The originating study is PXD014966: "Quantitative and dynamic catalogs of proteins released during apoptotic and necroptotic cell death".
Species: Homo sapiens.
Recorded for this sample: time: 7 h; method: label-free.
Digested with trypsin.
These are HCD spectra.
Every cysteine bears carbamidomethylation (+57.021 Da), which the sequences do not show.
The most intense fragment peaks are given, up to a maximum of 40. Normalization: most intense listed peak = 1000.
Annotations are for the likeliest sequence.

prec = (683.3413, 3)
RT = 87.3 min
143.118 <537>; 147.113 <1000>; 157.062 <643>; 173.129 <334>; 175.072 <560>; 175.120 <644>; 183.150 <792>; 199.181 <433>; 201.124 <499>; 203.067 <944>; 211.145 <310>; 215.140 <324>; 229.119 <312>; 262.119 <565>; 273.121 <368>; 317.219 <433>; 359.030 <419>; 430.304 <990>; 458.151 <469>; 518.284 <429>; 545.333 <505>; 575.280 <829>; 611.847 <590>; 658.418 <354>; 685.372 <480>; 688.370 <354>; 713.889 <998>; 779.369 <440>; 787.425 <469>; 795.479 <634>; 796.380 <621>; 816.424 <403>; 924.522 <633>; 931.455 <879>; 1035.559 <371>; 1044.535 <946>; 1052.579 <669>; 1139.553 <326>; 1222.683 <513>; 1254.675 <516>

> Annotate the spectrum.
y(1) = 147.113, y(3) = 317.219, y(4) = 430.304, y(5) = 545.333, y(6) = 658.418, y(7) = 795.479, y(8) = 924.522, y(9) = 1052.579, y(11) = 1222.683, y(11)^2 = 611.847, y(12)^2 = 685.372, y(13)^2 = 713.889, y(14)^2 = 787.425, b(2) = 203.067, y(9)-17 = 1035.559, y(9)-17^2 = 518.284, b(5)-17 = 458.151, a(2) = 175.072, int ID-28 = 201.124, int ID = 229.119, int NF = 262.119, int TGN = 273.121

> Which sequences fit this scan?
SDTGNFGFGIQEHIDLGIK 99%

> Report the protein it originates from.
Large ribosomal subunit protein uL5 (RPL11, P62913), residues 100 to 118.

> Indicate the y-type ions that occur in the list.
y1, y3, y4, y5, y6, y7, y8, y9, y11, y12, y13 and y14.

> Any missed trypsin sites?
Missed sites: 0.

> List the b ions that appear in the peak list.
b2.